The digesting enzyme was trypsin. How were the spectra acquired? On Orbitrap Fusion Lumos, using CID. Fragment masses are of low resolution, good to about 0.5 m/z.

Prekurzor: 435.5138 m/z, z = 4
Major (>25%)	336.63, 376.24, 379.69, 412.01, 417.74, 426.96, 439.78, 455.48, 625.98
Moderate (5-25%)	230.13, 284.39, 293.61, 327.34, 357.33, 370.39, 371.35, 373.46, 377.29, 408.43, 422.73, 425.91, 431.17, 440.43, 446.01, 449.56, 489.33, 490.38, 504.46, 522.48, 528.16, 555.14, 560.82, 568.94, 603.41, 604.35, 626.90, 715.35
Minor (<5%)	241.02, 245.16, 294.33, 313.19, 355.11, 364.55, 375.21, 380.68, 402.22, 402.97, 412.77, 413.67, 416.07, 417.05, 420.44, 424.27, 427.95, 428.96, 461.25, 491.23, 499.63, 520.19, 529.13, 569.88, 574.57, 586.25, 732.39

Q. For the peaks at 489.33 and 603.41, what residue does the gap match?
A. Gap: 114.08 | Match: asparagine (N) | Residue mass: 114.04

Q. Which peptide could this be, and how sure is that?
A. RLNK[TMT6plex]HEENLK[TMT6plex]
Confidence: near certain, 99%

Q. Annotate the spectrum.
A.
336.63: b6+++
371.35: b4++
376.24: y1
377.29: y1 isotope
379.69: b7+++
417.74: b8+++
439.78: b5++
455.48: b9+++
489.33: y2
490.38: y2 isotope
504.46: b6++
568.94: b7++
603.41: y3
604.35: y3 isotope
625.98: b8++
732.39: y4